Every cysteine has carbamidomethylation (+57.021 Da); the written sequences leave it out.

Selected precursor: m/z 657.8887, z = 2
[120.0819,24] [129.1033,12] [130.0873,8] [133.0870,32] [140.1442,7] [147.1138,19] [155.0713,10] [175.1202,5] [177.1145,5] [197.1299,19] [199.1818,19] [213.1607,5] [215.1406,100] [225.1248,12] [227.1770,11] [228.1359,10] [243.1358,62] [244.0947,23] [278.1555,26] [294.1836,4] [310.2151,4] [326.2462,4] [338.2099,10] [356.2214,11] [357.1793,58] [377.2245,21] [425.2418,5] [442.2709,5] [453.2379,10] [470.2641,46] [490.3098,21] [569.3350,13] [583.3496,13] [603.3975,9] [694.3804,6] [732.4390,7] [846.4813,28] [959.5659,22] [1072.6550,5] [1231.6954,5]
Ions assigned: 147.1138 y1 +K, 278.1555 y2 +M, 377.2245 y3 +V, 490.3098 y4 +L, 603.3975 y5 +I, 732.4390 y6 +E, 846.4813 y7 +N, 959.5659 y8 +I, 1072.6550 y9 +I, 243.1358 b2 +EL, 356.2214 b3 +I, 583.3496 b5 +IN, 129.1033 y1-18, 130.0873 y1-17, 225.1248 b2-18, 338.2099 b3-18, 694.3804 b6-18, 215.1406 a2, 199.1818 int LI-28, 213.1607 int LV, 227.1770 int LI, 228.1359 int IN, 244.0947 int NE, 326.2462 int ILV, 357.1793 int INE, 470.2641 int IINE
Peptide candidates:
1. ELIINEILVMK | 99%
Molecular formula: C60H107N13O17S
Calculated mass: 1313.7629 Da
Precursor mass error: -0.0 ppm
Backbone bonds with an ion: 9 of 10
Source protein: Serine/threonine-protein kinase PAK 2 (PAK2, Q13177)
Position in protein: 289-299
Species: Homo sapiens

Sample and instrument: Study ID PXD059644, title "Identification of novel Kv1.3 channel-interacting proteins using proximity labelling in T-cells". The sample derives from Homo sapiens. Proteolysis: trypsin. The mass spectrometer was Q Exactive. Peaks come from MaxQuant's processed lists, in which most multiply charged fragments are given as 1+.